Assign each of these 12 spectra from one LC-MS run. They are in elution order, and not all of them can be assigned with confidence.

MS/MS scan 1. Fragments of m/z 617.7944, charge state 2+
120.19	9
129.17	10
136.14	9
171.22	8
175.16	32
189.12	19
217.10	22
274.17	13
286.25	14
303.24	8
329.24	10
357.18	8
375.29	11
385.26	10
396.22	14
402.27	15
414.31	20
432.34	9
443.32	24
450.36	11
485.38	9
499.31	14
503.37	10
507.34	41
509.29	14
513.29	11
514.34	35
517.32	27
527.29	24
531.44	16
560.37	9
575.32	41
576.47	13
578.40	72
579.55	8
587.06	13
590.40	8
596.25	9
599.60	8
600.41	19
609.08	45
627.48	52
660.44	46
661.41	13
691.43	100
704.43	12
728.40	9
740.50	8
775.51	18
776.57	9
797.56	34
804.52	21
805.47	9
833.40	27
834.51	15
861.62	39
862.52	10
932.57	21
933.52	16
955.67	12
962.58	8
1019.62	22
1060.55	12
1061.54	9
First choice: [Formyl]-RFQDEEVQR
Probability correct: 45%
Peak identities:
* 660.44 = y5+
* 609.08 = p-H2O++
* 575.32 = b4+
* 514.34 = y4-NH3+
* 175.16 = y1+
* 833.40 = b6+
* 443.32 = b3-NH3+
* 932.57 = b7+
* 775.51 = y6+
* 531.44 = y4+
* 933.52 = b7+ M+1
* 834.51 = b6+ M+1
* 402.27 = y3+
* 286.25 = y2-NH3+
* 661.41 = y5+ M+1
* 576.47 = b4+ M+1
* 1060.55 = b8+
* 704.43 = b5+
* 776.57 = y6+ M+1
* 1061.54 = b8+ M+1
* 120.19 = F immonium
* 432.34 = a3+
* 303.24 = y2+

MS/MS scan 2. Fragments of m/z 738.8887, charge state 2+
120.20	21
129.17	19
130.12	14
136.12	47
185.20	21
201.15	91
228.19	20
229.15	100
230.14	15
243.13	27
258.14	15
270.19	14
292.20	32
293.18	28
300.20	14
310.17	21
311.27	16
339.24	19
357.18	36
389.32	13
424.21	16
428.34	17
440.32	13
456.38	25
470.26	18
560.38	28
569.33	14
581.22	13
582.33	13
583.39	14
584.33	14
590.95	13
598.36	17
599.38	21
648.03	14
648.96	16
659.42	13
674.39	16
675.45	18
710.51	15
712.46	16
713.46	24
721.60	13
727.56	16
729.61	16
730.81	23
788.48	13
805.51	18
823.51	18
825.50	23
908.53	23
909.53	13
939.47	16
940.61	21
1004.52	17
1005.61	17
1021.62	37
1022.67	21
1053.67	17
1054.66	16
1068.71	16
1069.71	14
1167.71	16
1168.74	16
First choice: VEAGVIKDQLNQY
Probability correct: 99%
Modifications: none
Error: +0.6 ppm
Matched intensity: 43%
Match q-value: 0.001
Peak identities:
* 229.15 = b2+
* 201.15 = a2+
* 136.12 = Y immonium
* 1021.62 = y8+
* 357.18 = b4+
* 292.20 = y2-H2O+
* 456.38 = b5+
* 908.53 = y7+
* 310.17 = y2+
* 940.61 = b9+
* 1022.67 = y8+ M+1
* 339.24 = b4-H2O+
* 1053.67 = b10+
* 428.34 = a5+
* 1167.71 = b11+
* 424.21 = y3+
* 569.33 = b6+
* 300.20 = b3+
* 909.53 = y7+ M+1

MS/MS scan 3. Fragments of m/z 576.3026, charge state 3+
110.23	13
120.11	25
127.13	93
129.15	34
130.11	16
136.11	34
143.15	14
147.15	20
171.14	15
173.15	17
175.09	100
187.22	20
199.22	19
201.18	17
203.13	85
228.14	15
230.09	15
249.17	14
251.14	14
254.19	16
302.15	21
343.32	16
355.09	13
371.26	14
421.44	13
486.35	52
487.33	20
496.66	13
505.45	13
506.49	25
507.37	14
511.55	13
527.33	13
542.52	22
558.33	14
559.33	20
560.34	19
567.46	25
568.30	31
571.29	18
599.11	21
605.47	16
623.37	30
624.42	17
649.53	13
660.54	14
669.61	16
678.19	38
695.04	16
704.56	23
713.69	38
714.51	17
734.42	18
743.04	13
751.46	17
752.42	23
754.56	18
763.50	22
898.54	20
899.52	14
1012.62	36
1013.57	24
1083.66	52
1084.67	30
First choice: AMVAGTLANFQHPT[Formyl]LK
Probability correct: 60%
Peak identities:
* 175.09 = a2+
* 203.13 = b2+
* 486.35 = y4+
* 1083.66 = y9+
* 713.69 = y13++
* 678.19 = y12++
* 1012.62 = y8+
* 129.15 = y1-H2O+
* 1084.67 = y9+ M+1
* 623.37 = y5+
* 120.11 = F immonium
* 1013.57 = y8+ M+1
* 704.56 = y13-H2O++
* 542.52 = y9++
* 599.11 = y10++
* 302.15 = b3+
* 487.33 = y4+ M+1
* 898.54 = y7+
* 147.15 = y1+
* 734.42 = b14++ or y6-NH3+
* 751.46 = y6+
* 371.26 = y3-H2O+
* 899.52 = y7+ M+1
* 110.23 = H immonium
* 649.53 = y11++

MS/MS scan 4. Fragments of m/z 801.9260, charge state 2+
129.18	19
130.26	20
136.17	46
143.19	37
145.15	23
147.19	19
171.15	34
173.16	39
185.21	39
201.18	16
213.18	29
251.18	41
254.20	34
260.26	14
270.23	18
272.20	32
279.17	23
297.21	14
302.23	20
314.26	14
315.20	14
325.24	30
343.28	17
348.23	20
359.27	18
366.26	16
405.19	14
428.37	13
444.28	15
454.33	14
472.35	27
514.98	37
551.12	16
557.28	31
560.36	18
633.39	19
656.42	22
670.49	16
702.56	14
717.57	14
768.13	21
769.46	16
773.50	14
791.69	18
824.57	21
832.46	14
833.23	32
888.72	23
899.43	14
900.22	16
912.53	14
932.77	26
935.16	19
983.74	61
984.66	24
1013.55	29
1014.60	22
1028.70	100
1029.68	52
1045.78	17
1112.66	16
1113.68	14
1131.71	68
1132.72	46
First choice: GITAECPTQTEIVLK
Probability correct: 90%
Peak identities:
* 1028.70 = y9+
* 1131.71 = y10+
* 1029.68 = y9+ M+1
* 1132.72 = y10+ M+1
* 143.19 = a2+
* 514.98 = y9++
* 171.15 = b2+
* 254.20 = b3-H2O+
* 272.20 = b3+
* 557.28 = b6-H2O+
* 325.24 = b4-H2O+
* 472.35 = b5+ or y4+
* 147.19 = y1+
* 129.18 = y1-H2O+
* 359.27 = y3+
* 343.28 = b4+
* 444.28 = a5+
* 773.50 = b8+ or y14++
* 454.33 = b5-H2O+
* 315.20 = a4+
* 702.56 = y6+
* 260.26 = y2+

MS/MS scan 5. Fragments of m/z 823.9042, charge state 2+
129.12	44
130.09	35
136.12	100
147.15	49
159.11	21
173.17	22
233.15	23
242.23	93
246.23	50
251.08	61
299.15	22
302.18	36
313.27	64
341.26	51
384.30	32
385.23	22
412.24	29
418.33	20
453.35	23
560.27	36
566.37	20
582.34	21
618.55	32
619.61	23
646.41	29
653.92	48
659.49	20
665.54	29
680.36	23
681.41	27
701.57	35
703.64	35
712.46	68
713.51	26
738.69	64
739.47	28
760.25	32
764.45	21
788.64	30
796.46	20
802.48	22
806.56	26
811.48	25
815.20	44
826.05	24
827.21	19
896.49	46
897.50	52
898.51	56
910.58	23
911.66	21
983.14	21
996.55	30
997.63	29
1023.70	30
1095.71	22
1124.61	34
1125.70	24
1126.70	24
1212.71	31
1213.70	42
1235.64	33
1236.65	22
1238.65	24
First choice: AGLVAPDETTFNYVK, carrying a sodium ion in place of a proton (+21.982 Da) at an undetermined site
Probability correct: 90%
Peak identities:
* 136.12 = Y immonium
* 242.23 = b3+
* 313.27 = a4+
* 341.26 = b4+
* 246.23 = y2+
* 147.15 = y1+
* 653.92 = y11++
* 815.20 = p-H2O++
* 129.12 = b2+
* 703.64 = y12++
* 1124.61 = b11+
* 1235.64 = y10+
* 760.25 = y13++
* 618.55 = y10++
* 384.30 = a5+
* 788.64 = y14++
* 646.41 = b7+
* 412.24 = b5+
* 1125.70 = b11+ M+1
* 1238.65 = b12+
* 1236.65 = y10+ M+1

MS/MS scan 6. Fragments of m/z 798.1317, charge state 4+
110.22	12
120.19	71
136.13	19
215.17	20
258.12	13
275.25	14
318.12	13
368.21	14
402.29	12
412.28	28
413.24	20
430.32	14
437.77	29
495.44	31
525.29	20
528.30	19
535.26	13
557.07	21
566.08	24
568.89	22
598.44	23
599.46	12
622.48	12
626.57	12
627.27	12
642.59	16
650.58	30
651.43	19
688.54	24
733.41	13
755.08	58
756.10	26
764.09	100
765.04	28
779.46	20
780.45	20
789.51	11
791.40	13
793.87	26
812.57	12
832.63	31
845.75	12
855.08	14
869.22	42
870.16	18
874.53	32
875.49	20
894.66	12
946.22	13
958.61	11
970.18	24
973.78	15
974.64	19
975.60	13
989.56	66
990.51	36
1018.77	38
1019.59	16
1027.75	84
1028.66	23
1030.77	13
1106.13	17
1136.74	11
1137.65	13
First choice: ELEGHNVLTHLGPEPLSDDFN[Deamidated]GEYLHQK
Probability correct: 95%
Modifications: deamidation on N21
Error: -2.3 ppm
Matched intensity: 64%
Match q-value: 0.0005
Peak identities:
* 764.09 = b14++
* 1027.75 = b19++
* 120.19 = F immonium
* 989.56 = y8+
* 755.08 = b14-H2O++
* 869.22 = b16++
* 1018.77 = b19-H2O++
* 990.51 = y8+ M+1
* 874.53 = y7+
* 832.63 = y14++
* 495.44 = y8++
* 412.28 = y3+
* 793.87 = p-H2O++++
* 688.54 = y5+
* 566.08 = b10++ or b5+
* 970.18 = b18++
* 598.44 = y15+++
* 568.89 = y9++
* 525.29 = y4+
* 215.17 = a2+ or b4++
* 779.46 = b7+
* 875.49 = y7+ M+1
* 136.13 = Y immonium
* 275.25 = y2+
* 258.12 = y2-NH3+
* 1030.77 = y18++
* 733.41 = y19+++
* 626.57 = y10++
* 812.57 = b15++
* 110.22 = H immonium
* 622.48 = b11++
* 1136.74 = y9+

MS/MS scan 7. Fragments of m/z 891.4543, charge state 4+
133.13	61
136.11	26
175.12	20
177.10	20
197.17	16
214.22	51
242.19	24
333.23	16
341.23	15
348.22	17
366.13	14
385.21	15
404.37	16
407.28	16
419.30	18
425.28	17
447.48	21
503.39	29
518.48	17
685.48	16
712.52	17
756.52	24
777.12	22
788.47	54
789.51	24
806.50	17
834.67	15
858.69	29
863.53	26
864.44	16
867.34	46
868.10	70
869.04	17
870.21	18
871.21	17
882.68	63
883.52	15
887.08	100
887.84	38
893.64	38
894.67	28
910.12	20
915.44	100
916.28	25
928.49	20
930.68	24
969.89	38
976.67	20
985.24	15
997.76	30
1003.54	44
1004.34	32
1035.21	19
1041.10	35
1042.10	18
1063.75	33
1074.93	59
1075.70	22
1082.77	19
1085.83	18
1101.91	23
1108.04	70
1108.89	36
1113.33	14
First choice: QIVTLTYPHIGNVGTNDADEESSQVHAQGLVIR picked at isotope +1
Probability correct: 85%
Modifications: none
Matched intensity: 42%
Peak identities:
* 887.08 = p-H2O++++
* 915.44 = y26+++
* 1074.93 = y30+++
* 214.22 = a2+
* 1003.54 = y28+++
* 969.89 = y27+++
* 893.64 = y8+
* 1041.10 = y29+++
* 1063.75 = y20++
* 894.67 = y8+ M+1
* 136.11 = Y immonium
* 242.19 = b2+
* 756.52 = y7+
* 777.12 = y14++
* 447.48 = y8++
* 175.12 = y1+
* 1035.21 = y19++
* 870.21 = y16++
* 425.28 = b4-NH3+
* 712.52 = y13++
* 685.48 = y6+
* 341.23 = b3+
* 834.67 = y15++
* 1113.33 = y21++

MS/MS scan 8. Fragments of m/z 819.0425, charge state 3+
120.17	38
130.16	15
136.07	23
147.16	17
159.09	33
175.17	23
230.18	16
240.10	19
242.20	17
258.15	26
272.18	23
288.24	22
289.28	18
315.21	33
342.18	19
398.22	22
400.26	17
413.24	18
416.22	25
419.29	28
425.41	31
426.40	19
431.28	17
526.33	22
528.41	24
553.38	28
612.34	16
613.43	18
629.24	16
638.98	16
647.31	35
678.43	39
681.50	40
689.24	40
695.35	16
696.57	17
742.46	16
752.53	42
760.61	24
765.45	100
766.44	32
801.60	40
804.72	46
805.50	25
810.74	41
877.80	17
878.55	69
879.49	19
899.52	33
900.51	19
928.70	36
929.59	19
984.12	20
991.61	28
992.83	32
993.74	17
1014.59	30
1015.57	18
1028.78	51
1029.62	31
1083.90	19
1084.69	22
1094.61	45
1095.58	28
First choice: TGLQAETFSEDDFDFAQQHLR
Probability correct: 99%
Modifications: none
Error: -1.3 ppm
Matched intensity: 36%
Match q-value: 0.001
Peak identities:
* 1028.78 = y17++
* 804.72 = y13++
* 752.53 = y6+
* 681.50 = y5+
* 120.17 = F immonium
* 928.70 = y15++
* 899.52 = y7+
* 159.09 = b2+
* 992.83 = y16++
* 425.41 = y3+
* 1014.59 = y8+
* 553.38 = y4+
* 175.17 = y1+
* 272.18 = b3+
* 288.24 = y2+
* 1084.69 = b19++
* 984.12 = y16-H2O++
* 900.51 = y7+ M+1
* 1015.57 = y8+ M+1
* 400.26 = b4+
* 696.57 = y11++
* 638.98 = y10++ or b12-H2O++

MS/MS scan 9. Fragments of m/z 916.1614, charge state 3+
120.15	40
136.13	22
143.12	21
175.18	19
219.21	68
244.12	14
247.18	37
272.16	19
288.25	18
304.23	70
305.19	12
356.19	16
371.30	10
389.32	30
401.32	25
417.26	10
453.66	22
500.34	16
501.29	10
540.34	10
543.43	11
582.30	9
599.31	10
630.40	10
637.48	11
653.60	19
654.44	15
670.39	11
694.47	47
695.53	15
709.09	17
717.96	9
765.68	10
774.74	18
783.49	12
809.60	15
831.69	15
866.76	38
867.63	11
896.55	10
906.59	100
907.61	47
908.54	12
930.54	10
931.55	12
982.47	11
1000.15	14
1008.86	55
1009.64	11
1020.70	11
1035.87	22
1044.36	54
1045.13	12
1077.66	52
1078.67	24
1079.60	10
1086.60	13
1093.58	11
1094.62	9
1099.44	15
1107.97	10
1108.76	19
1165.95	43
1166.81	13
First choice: FVGINQAGQVALLQTQ[Deamidated]GNPDGHVILR
Probability correct: 20%
Runners-up: FVGIN[Deamidated]QAGQVALLQTQGNPDGHVILR 15%; FVGINQAGQVALLQ[Deamidated]TQGNPDGHVILR 15%; FVGINQAGQ[Deamidated]VALLQTQGNPDGHVILR 15%
The doubt is over which residue is modified.
Peak identities for the first candidate:
* 906.59 = y8+
* 304.23 = b3+
* 219.21 = a2+
* 1008.86 = y19++
* 1044.36 = y20++
* 1077.66 = y10+
* 907.61 = y8+ M+1
* 694.47 = y6+
* 1165.95 = y22++
* 120.15 = F immonium
* 866.76 = y16++
* 247.18 = b2+
* 389.32 = a4+
* 401.32 = y3+
* 1078.67 = y10+ M+1
* 175.18 = y1+
* 1108.76 = y21++
* 288.25 = y2+
* 500.34 = y4+
* 695.53 = y6+ M+1
* 831.69 = y15++
* 809.60 = y7+
* 637.48 = y5+
* 1020.70 = y9+
* 417.26 = b4+

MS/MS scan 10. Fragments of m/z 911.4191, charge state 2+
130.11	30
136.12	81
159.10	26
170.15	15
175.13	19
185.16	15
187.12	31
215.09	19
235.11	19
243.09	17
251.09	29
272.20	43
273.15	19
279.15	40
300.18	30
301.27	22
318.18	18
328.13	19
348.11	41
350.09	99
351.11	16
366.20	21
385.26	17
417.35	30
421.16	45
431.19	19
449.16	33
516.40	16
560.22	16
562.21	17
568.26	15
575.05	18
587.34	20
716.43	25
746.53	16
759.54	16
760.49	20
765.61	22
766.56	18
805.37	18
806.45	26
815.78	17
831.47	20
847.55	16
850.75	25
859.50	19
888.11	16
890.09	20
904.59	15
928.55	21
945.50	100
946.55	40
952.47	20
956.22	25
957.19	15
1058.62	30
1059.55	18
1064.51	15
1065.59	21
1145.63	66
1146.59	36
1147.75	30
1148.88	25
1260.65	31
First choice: MCDVLDSINDEAVIER
Probability correct: 90%
Peak identities:
* 945.50 = y8+
* 350.09 = b3+
* 1145.63 = y10+
* 421.16 = a4+
* 946.55 = y8+ M+1
* 1146.59 = y10+ M+1
* 449.16 = b4+
* 1260.65 = y11+
* 1058.62 = y9+
* 417.35 = y3+
* 716.43 = y6+
* 587.34 = y5+
* 831.47 = y7+
* 859.50 = b8-H2O+
* 431.19 = b4-H2O+
* 175.13 = y1+
* 235.11 = b2+
* 1059.55 = y9+ M+1
* 562.21 = b5+
* 516.40 = y4+
* 351.11 = b3+ M+1

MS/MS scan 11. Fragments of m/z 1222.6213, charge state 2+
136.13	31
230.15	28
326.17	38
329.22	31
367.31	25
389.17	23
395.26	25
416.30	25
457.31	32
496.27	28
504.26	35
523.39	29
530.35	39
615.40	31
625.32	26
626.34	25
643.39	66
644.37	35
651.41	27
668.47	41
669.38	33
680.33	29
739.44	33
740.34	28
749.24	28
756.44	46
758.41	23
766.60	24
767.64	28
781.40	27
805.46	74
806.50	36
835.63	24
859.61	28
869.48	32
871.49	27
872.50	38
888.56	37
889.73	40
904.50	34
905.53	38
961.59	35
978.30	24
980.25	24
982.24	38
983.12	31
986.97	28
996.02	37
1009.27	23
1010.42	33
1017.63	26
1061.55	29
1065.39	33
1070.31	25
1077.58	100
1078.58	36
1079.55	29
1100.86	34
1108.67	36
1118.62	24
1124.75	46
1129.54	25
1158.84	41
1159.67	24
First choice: ENPDLVLLDIMLPGKDGMTICR picked at isotope +1
Probability correct: 30%
Runners-up: EN[+0.9840]PDLVLLDIMLPGKDGMTICR 5%
The 1 Da shift has two readings: isotope or deamidation.
Peak identities for the first candidate:
* 1077.58 = y10+
* 668.47 = b6+
* 888.56 = y16++
* 1078.58 = y10+ M+1
* 1100.86 = y20++
* 680.33 = y6+
* 781.40 = b7+
* 651.41 = b6-NH3+
* 766.60 = y14-H2O++
* 980.25 = y9+

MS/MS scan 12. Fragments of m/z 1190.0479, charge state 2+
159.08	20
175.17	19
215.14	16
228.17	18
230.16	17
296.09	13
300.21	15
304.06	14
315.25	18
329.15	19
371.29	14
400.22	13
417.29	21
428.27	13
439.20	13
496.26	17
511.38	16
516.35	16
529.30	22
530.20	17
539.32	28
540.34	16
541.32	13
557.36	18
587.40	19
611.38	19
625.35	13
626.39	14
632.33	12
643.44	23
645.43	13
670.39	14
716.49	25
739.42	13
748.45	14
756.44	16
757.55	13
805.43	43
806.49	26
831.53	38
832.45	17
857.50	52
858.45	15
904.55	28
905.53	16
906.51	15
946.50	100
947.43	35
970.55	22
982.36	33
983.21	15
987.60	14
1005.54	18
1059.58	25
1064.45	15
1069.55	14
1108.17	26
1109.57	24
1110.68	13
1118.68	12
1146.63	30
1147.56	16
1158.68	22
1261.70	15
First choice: ELAGWMCDVLDSIN[+0.9840]DEAVIER
Probability correct: 90%
Peak identities:
* 946.50 = y8+
* 831.53 = y7+
* 947.43 = y8+ M+1
* 1146.63 = y10+
* 539.32 = b5-H2O+
* 716.49 = y6+
* 1059.58 = y9+
* 529.30 = a5+
* 417.29 = y3+
* 159.08 = W immonium
* 175.17 = y1+
* 587.40 = y5+
* 557.36 = b5+
* 1005.54 = b9+
* 832.45 = y7+ M+1
* 215.14 = a2+
* 516.35 = y4+
* 1147.56 = y10+ M+1
* 1261.70 = y11+
* 670.39 = b6-H2O+
* 371.29 = b4+
* 400.22 = y3-NH3+
* 1118.68 = b10+

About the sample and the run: Digestion was done with trypsin. The spectra come from Orbitrap Fusion, and fragmentation was by HCD. Low-resolution MS/MS; allow 0.5 m/z on fragment masses.